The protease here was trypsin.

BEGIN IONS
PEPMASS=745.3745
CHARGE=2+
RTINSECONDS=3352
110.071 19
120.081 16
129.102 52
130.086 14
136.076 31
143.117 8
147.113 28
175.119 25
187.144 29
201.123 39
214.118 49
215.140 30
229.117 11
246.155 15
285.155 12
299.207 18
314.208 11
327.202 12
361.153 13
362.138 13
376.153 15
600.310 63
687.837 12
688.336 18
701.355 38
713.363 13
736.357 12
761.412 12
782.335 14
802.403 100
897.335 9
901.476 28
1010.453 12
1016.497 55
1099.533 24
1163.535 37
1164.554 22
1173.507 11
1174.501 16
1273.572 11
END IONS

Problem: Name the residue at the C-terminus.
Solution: Arginine [R].

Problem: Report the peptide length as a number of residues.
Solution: 14 amino acid residues.

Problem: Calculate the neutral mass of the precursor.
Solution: The value is 1488.734 Da, the product of (m/z − 1.00728) and 2.

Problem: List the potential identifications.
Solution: GGVIM(ox)DVTTPEQAR, 0.90

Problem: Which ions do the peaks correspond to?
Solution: y1+ (175.119); VT internal (201.123); b3+ (214.118); y2+ (246.155); a4+ (299.207); b4+ (327.202); M(ox)DV internal (362.138); IM(ox)D internal (376.153); y5+ (600.310); b7+ (688.336); y6+ (701.355); precursor-H2O++ (736.357); y7+ (802.403); y8+ (901.476); y9+ (1016.497); y10-CH4SO+ (1099.533); y10+ (1163.535)

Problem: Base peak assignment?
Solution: That's y7+ at m/z 802.403, in other words the last 7 residues (TTPEQAR), charge 1+.

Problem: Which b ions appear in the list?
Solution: b3, b4 and b7.